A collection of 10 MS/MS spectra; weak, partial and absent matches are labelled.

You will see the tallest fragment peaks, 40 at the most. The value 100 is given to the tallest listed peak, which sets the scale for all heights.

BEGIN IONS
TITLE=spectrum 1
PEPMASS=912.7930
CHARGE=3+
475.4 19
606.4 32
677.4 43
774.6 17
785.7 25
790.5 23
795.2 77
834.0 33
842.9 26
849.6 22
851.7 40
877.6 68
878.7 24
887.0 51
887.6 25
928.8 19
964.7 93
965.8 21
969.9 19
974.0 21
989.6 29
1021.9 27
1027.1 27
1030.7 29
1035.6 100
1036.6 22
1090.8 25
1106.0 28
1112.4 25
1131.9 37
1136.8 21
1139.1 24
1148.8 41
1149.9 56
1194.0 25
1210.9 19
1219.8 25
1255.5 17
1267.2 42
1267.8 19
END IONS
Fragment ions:
475.4 → y5
606.4 → y6 +M
677.4 → y7 +A
790.5 → y8 +I
877.6 → y9 +S
964.7 → y10 +S
1035.6 → y11 +A
1148.8 → y12 +L
1219.8 → y13 +A
795.2 → b15++
851.7 → b16++ +L
887.0 → b17++ +A
974.0 → b19++ +SS
1030.7 → b20++ +I
1131.9 → b22++ +AM
1210.9 → b24++ +SA
1267.2 → b25++ +L
878.7 → y9 M+1
965.8 → y10 M+1
1036.6 → y11 M+1
Putative peptide: DKATSNIC[+57.0215]SNQALNALASSIAMSALGK
Assignment confidence: fairly confident, 90%

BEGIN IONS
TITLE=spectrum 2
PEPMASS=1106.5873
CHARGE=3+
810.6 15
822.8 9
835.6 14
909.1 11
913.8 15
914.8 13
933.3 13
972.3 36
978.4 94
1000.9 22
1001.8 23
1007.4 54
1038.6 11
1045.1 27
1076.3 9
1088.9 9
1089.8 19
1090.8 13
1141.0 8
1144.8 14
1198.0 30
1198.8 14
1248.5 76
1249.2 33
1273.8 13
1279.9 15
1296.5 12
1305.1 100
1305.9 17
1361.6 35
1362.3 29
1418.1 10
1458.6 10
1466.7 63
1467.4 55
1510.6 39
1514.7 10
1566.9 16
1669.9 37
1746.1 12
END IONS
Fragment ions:
933.3 → y17++
1141.0 → y21++
1198.0 → y22++ +N
1248.5 → y23++ +T
1305.1 → y24++ +I
1361.6 → y25++ +I
1418.1 → y26++ +I
1466.7 → y27++ +P
1038.6 → b10
Putative peptide: SVISPIIITNTDQAASINIYDENAVIKGETK
Assignment confidence: fairly confident, 90%

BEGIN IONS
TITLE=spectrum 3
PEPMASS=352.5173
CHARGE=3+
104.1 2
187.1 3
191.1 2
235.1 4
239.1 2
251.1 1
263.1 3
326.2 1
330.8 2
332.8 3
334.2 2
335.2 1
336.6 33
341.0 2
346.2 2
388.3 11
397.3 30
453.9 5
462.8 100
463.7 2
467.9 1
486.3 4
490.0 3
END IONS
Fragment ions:
332.8 → y5++
397.3 → y6++ +E
462.8 → y7++ +M
263.1 → b2 +MM
388.3 → y6-H2O++
453.9 → y7-H2O++
235.1 → a2
Putative peptide: MMEFTIKR
Assignment confidence: fairly confident, 90%

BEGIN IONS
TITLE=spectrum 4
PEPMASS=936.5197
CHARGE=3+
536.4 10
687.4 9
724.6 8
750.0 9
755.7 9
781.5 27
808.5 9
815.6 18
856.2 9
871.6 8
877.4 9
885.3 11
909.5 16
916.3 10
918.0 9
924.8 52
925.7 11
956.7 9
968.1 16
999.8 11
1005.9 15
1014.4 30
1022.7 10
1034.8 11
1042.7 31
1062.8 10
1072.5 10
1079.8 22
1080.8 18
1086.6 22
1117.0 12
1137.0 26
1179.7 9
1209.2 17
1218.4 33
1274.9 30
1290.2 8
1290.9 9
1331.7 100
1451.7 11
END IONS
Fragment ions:
536.4 → y4
724.6 → y6 +ST
781.5 → y7 +G
909.5 → y8 +Q
1022.7 → y9 +L
1079.8 → y10 +G
815.6 → b15++
1014.4 → b19++
1042.7 → b20++ +G
1137.0 → b22++ +ST
1218.4 → b23++ +Y
1274.9 → b24++ +L
1331.7 → b25++ +L
856.2 → b16-H2O++
1209.2 → b23-H2O++
871.6 → a9
1080.8 → y10 M+1
Putative peptide: ALDKDIVGSIEFLEVVGLQGSTYLLK
Assignment confidence: fairly confident, 90%

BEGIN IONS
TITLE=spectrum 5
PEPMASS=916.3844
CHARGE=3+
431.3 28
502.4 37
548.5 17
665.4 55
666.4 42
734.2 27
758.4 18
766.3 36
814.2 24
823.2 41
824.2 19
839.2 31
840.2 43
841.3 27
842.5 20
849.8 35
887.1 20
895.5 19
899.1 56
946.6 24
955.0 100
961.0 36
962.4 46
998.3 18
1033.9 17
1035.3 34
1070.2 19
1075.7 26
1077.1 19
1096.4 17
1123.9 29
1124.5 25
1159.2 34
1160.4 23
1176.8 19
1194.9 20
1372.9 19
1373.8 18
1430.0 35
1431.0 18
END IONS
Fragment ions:
431.3 → y4
502.4 → y5 +A
665.4 → y6 +Y
840.2 → b7
1123.9 → b18++
1159.2 → b19++ +A
1194.9 → b20++ +A
887.1 → b15-H2O++
841.3 → b7 M+1
Putative peptide: GMFNETC[+57.0215]PSFDDIFEEYYAAGQR
Assignment confidence: tentative, 60%

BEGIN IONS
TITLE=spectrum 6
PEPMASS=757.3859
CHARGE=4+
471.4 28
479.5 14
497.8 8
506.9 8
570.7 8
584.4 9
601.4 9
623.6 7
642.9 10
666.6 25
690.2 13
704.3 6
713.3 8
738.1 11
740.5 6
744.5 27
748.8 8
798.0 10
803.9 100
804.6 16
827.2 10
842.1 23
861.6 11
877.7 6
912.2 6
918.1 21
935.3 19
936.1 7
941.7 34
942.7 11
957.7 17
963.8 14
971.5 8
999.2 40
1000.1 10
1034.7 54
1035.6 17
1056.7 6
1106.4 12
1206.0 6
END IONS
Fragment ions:
941.7 → y8
471.4 → y8++
506.9 → y9++ +A
861.6 → y15++
963.8 → y17++ +GF
642.9 → y17+++
999.2 → y18++ +A
666.6 → y18+++
704.3 → y19+++ +I
1106.4 → y20++ +T
738.1 → y20+++
803.9 → y22+++ +PT
842.1 → y23+++ +N
918.1 → y25+++ +NN
601.4 → b5-NH3
1034.7 → b19-H2O++
935.3 → y16++ or b17-H2O++
942.7 → y8 M+1
Putative peptide: QFNNNPTTIAGFHLDTDQAPVLDELKK
Assignment confidence: fairly confident, 90%

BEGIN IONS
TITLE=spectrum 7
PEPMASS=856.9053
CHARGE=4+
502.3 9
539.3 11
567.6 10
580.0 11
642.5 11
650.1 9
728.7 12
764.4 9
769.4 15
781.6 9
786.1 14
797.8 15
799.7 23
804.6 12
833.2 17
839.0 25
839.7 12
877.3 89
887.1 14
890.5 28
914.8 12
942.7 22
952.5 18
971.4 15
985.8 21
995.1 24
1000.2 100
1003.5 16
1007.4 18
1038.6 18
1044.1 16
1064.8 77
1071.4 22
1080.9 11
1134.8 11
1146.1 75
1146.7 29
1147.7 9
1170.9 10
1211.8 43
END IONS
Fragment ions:
877.3 → y14++
942.7 → y15++ +M
1000.2 → y16++ +D
1064.8 → y17++ +E
1146.1 → y18++ +Y
1211.8 → y19++ +M
890.5 → b8
1003.5 → b9 +I
764.4 → y12++ or y18+++
Putative peptide: QTVTSLMEIMYEDMPQNLAEQYEIYKEK
Assignment confidence: fairly confident, 90%

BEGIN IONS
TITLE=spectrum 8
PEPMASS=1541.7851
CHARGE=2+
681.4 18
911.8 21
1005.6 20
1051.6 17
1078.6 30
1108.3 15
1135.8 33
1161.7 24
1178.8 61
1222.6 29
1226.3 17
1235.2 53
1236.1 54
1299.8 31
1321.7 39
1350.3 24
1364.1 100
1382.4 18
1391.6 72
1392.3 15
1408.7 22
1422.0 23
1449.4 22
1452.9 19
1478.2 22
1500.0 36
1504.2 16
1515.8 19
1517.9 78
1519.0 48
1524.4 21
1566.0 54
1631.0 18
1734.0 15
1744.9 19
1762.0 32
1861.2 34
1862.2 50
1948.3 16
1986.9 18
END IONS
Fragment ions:
911.8 → y9
1135.8 → y11 +SH
1321.7 → y12 +W
1517.9 → y14 +PV
1631.0 → y15 +L
1861.2 → y17 +TE
1178.8 → y22++
1235.2 → y23++ +I
1391.6 → y26++ +AQI
1222.6 → b12
1452.9 → b14 +TE
1566.0 → b15 +L
1762.0 → b17 +PV
1948.3 → b18 +W
1299.8 → b25++
1364.1 → b26++ +Q
1226.3 → y23-H2O++
1382.4 → y26-H2O++
1744.9 → b17-NH3
1734.0 → a17
1519.0 → y14 M+1
Putative peptide: SVDAQIIGEHGDTELPVWSHANIAGQPLK
Assignment confidence: fairly confident, 90%

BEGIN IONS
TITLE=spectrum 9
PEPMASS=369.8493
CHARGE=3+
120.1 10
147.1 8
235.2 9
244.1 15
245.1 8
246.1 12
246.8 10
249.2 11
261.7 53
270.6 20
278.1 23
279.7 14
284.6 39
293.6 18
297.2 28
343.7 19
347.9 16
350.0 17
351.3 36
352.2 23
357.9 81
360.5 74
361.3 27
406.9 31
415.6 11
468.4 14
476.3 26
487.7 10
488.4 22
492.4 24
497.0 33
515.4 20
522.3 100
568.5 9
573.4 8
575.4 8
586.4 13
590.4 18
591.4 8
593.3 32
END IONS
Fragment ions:
147.1 → y1 +K
278.1 → y2 +M
522.3 → y4 +DE
261.7 → y4++
593.3 → y5 +A
297.2 → y5++
347.9 → y6++ +T
468.4 → y8++ +KL
497.0 → y9++ +G
515.4 → b5
586.4 → b6 +A
293.6 → b6++
351.3 → b7++ +D
415.6 → b8++ +E
249.2 → b5-H2O++
406.9 → b8-H2O++
Putative peptide: DGKLTADEMK
Assignment confidence: confident, 99%

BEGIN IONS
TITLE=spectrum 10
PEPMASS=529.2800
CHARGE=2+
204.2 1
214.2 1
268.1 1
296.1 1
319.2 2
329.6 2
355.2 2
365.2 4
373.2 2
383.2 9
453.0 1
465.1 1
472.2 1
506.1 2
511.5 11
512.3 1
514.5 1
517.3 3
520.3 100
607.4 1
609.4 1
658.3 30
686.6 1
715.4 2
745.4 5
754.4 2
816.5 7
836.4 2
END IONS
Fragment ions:
204.2 → y2 +GK
658.3 → y6
745.4 → y7 +S
816.5 → y8 +A
383.2 → b4-NH3
520.3 → precursor-H2O++
Putative peptide: QLASPEIDGK
Assignment confidence: confident, 99%

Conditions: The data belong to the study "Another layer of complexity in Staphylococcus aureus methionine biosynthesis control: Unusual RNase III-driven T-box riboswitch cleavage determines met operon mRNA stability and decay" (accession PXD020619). Sample origin: Staphylococcus aureus subsp. aureus str. Newman. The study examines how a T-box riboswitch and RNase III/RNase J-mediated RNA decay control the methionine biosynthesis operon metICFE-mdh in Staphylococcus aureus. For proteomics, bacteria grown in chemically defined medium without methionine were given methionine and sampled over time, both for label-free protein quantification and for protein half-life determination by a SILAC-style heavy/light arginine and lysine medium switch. enzyme=trypsin. Fragment tolerance: 0.5 m/z.